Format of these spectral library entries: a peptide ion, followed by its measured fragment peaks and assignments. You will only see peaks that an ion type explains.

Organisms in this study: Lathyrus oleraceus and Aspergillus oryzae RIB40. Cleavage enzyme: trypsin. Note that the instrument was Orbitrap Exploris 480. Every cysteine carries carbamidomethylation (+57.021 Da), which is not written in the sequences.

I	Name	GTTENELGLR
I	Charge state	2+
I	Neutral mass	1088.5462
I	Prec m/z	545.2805
pk 131.082 23 "a2"
pk 159.077 21 "b2"
pk 175.119 23 "y1"
pk 242.114 24 "b3-H2O"
pk 345.225 42 "y3"
pk 457.243 22 "y8-H2O++"
pk 458.311 44 "y4"
pk 701.397 100 "y6"
pk 830.442 63 "y7"
pk 931.483 55 "y8"
$$$$
How sure: 99%